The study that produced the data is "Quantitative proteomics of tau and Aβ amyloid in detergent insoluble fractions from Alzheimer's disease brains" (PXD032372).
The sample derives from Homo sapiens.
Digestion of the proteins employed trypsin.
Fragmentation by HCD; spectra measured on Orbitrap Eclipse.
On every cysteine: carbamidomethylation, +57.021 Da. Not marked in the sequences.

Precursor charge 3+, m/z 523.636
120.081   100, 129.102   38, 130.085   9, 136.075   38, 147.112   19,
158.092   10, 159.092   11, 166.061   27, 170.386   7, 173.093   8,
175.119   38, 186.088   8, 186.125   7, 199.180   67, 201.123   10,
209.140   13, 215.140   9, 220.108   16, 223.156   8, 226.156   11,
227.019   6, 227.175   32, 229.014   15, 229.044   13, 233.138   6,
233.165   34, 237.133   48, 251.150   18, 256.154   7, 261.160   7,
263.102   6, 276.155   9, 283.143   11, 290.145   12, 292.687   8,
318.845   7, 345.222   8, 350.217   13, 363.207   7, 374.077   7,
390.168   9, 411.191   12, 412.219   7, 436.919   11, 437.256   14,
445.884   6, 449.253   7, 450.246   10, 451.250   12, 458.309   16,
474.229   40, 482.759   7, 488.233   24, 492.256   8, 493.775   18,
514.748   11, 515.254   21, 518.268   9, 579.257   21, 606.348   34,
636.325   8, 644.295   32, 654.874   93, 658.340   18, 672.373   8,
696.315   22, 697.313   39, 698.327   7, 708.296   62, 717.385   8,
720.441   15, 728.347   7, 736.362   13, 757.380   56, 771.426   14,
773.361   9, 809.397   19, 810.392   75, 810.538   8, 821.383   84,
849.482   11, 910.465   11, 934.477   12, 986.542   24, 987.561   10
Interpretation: FLPPKHEYVLAVR
Chance of being right: 99%
PTMs: none
Molecular formula: C76H117N19O17
Calculated monoisotopic mass: 1567.8875 Da
Explained intensity: 28%
Cleavages seen: 8 of 12
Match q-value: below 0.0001
Taxon: Homo sapiens
Neutral mass: 1567.886 Da
Stretches of unproven order: F1-L2, P4-K5, Y8-V9, A11-V12
Annotation: 175.119 = y1; 345.222 = y3; 458.309 = y4; 720.441 = y6; 849.482 = y7; 986.542 = y8; 493.775 = y8^2+; 606.348 = y10^2+; 654.874 = y11^2+; 436.919 = y11^3+; 261.160 = b2; 158.092 = y1-NH3; 437.256 = b4-H2O; 233.165 = a2; 492.256 = int(PKHE); 120.081 = imm(F); 136.075 = imm(Y)